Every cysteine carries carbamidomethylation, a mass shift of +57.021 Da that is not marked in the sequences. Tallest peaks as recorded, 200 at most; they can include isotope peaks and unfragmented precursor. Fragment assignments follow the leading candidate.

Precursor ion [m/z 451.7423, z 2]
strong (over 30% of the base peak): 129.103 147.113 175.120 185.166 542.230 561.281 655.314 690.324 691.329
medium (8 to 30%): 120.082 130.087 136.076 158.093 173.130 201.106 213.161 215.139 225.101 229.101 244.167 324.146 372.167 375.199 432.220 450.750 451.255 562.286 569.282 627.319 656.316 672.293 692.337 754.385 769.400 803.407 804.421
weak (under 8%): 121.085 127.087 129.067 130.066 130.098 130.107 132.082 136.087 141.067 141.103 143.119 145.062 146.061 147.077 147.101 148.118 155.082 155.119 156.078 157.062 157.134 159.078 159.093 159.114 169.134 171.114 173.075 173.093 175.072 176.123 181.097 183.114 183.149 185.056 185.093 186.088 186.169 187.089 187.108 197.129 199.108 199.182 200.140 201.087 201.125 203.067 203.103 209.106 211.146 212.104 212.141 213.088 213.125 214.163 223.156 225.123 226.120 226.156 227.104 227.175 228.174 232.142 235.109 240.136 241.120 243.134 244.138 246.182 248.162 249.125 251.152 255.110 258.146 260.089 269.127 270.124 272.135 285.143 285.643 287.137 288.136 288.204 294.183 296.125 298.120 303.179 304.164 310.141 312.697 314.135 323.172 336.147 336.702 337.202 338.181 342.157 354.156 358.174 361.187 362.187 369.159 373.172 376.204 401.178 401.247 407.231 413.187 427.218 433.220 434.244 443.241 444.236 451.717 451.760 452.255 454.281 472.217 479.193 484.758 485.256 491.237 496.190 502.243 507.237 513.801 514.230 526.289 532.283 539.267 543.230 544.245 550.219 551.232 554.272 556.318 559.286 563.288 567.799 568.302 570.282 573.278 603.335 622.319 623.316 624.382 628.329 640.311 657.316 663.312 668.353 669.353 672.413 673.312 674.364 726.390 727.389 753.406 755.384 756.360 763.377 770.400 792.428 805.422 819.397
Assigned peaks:
y1 +R: 175.120
y2 +E: 304.164
y3 +A: 375.199
y4 +W: 561.281
y5 +E: 690.324
y6 +I: 803.407
b2 +VI: 213.161
y1-NH3: 158.093
y2-NH3: 287.137
y3-NH3: 358.174
a2: 185.166
immonium W: 159.093
y1 iso1: 176.123
a2 iso1: 186.169
b2 iso1: 214.163
y3 iso1: 376.204
y4 iso1: 562.286
y4 iso2: 563.288
y5 iso1: 691.329
y5 iso2: 692.337
ID: VIEWAER
Confidence: 99%
Also possible: none
Precursor mass error: +4.7 ppm
Matched intensity: 34%
Bond coverage: 6 of 6
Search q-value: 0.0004
Neutral mass: 901.470 Da
Residues the ladder does not order: none

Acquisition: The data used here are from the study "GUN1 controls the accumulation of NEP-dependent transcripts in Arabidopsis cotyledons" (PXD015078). The sample originates from Arabidopsis thaliana. Conditions of this sample: strain: Col-0; genotype: wild type; material: seedlings (cotyledons); treatment: none (no lincomycin); time: 6 days after sowing; extract: soluble protein fraction. The digesting enzyme was trypsin. The instrument used was Q Exactive.